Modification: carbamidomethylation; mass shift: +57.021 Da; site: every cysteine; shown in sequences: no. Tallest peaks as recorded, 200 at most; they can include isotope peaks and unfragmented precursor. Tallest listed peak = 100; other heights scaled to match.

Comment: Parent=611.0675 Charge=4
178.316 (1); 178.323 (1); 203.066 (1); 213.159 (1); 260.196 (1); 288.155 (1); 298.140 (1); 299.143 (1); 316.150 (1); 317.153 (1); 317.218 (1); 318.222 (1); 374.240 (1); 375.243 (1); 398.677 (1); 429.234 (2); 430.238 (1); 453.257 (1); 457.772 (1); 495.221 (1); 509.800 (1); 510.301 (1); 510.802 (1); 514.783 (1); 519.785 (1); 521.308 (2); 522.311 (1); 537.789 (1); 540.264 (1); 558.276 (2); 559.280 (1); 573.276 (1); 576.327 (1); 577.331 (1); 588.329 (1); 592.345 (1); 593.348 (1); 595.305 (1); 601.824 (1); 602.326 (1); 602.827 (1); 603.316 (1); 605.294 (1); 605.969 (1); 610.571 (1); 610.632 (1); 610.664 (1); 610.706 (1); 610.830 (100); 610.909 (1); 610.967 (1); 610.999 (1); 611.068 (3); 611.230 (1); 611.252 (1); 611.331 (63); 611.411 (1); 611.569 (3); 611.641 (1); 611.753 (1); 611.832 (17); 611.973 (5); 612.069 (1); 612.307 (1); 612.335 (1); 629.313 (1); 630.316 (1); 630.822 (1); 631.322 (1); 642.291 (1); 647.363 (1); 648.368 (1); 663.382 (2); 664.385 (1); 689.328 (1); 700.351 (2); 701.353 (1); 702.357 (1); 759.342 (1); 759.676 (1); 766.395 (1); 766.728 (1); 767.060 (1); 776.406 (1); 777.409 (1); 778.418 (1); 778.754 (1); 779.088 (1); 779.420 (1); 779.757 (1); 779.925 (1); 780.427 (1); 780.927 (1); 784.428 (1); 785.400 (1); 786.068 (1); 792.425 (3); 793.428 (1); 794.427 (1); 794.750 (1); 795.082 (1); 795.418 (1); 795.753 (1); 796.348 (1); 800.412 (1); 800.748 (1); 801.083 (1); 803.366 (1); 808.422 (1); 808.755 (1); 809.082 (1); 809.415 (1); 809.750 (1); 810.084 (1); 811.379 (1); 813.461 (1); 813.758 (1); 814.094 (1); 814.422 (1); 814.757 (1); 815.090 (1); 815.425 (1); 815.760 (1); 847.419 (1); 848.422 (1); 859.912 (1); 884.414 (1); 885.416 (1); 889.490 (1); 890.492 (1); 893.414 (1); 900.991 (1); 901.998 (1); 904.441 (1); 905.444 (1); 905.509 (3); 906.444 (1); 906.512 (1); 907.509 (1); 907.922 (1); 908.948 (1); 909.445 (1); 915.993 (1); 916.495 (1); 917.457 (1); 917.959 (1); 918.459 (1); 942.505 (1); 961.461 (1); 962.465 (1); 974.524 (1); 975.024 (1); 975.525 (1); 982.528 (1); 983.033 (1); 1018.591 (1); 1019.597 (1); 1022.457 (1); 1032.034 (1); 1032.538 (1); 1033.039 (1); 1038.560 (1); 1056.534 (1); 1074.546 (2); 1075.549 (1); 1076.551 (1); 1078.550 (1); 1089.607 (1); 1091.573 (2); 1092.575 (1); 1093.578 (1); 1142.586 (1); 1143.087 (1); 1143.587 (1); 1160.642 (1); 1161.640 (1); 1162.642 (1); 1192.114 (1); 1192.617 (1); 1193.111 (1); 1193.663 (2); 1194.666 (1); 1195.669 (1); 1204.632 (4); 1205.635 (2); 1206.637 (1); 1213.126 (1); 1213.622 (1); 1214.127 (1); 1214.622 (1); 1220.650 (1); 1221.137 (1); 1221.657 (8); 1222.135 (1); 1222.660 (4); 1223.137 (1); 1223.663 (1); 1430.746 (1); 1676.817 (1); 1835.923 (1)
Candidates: {"AGAYDFLEKPFASDALLDSVRR": "90%"}
Formula: C110H169N29O34 | Error: +0.9 ppm | Bond coverage: 10 of 21 | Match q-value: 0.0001 | Observed mass: 2440.241 Da | Order taken from the database: A3-Y4, L7-E8, P10-F11, A12-S13, D14-R21
Peak identities:
601.824,y11 2+
982.528,y17 2+
514.783,z9 2+
1430.746,z13
779.925,z14 2+
900.991,z16 2+
974.524,z17 2+
1032.034,z18 2+
766.395,z20 3+
785.400,z21 3+
495.221,c5
642.291,c6
884.414,c8
1142.586,c21 2+
611.068,precursor 4+
814.422,precursor 3+
602.326,y11 2+ isotope
602.827,y11 2+ 2nd isotope
766.728,z20 3+ isotope
767.060,z20 3+ 2nd isotope
780.427,z14 2+ isotope
780.927,z14 2+ 2nd isotope
814.757,precursor 3+ isotope
815.090,precursor 3+ 2nd isotope
815.425,precursor 3+ 3rd isotope
885.416,c8 isotope
975.024,z17 2+ isotope
975.525,z17 2+ 2nd isotope
983.033,y17 2+ isotope
1032.538,z18 2+ isotope
1033.039,z18 2+ 2nd isotope
1143.087,c21 2+ isotope
1143.587,c21 2+ 2nd isotope
Likely interfering peptide: DSILEAAFGGIK (2+, m/z 610.83): b2 203.066, y2 260.196, b3 316.150, y3 317.218, y4 374.240, b4 429.234, y5 521.308, b5 558.276, y6 592.345, b6 629.313, y7 663.382, b7 700.351, y8 792.425, b8 847.419, b9 904.441, y9 905.509, b10 961.461, y10 1018.591, b11 1074.546

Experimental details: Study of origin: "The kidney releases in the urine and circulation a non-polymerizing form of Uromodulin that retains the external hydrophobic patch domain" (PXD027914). The proteins had been digested by trypsin. MS2 fragmentation method: EThcD.